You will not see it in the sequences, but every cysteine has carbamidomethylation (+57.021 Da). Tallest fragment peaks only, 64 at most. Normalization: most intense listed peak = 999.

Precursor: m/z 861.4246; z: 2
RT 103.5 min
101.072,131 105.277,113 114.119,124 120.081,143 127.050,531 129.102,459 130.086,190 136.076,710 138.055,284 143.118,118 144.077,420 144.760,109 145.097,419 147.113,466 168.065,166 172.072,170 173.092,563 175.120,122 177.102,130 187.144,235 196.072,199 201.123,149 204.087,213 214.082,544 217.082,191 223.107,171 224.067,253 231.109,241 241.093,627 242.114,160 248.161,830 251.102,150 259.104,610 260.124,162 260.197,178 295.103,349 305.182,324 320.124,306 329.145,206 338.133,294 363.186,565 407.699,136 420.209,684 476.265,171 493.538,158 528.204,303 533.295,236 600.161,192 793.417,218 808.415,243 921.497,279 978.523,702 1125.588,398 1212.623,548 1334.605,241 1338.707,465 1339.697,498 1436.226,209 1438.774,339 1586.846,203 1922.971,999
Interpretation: TASSYSFGIFQIN[Deamidated]SAK (0.99)
Modified residues: deamidation on N13; Calculated monoisotopic mass: 1720.8308 Da; Mass error: +2.2 ppm; Intensity explained: 40%; Protein: lysozyme (LOC113218576, R4TRB9); Protein positions: 66-81; Neutral mass: 1720.835 Da
Fragment assignments:
101.072,131[Q immonium] 105.277,113[?] 114.119,124[?] 120.081,143[F immonium] 127.050,531[?] 129.102,459[y(1)-18] 130.086,190[y(1)-17] 136.076,710[Y immonium] 138.055,284[?] 143.118,118[?] 144.077,420[?] 144.760,109[?] 145.097,419[a(2)] 147.113,466[y(1)] 168.065,166[?] 172.072,170[?] 173.092,563[b(2)] 175.120,122[?] 177.102,130[?] 187.144,235[?] 196.072,199[?] 201.123,149[y(2)-17] 204.087,213[?] 214.082,544[?] 217.082,191[?] 223.107,171[?] 224.067,253[?] 231.109,241[?] 241.093,627[?] 242.114,160[b(3)-18] 248.161,830[?] 251.102,150[?] 259.104,610[?] 260.124,162[b(3)] 260.197,178[?] 295.103,349[?] 305.182,324[y(3)] 320.124,306[int SSY-18] 329.145,206[b(4)-18] 338.133,294[int SSY] 363.186,565[?] 407.699,136[?] 420.209,684[y(4)] 476.265,171[?] 493.538,158[?] 528.204,303[?] 533.295,236[y(5)] 600.161,192[?] 793.417,218[?] 808.415,243[y(7)] 921.497,279[y(8)] 978.523,702[y(9)] 1125.588,398[y(10)] 1212.623,548[y(11)] 1334.605,241[?] 1338.707,465[?] 1339.697,498[?] 1436.226,209[?] 1438.774,339[?] 1586.846,203[?] 1922.971,999[?]

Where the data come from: Organism of origin: Apis mellifera. Sample conditions: material: crude venom. Protease: trypsin. Acquisition instrument: Q Exactive HF-X.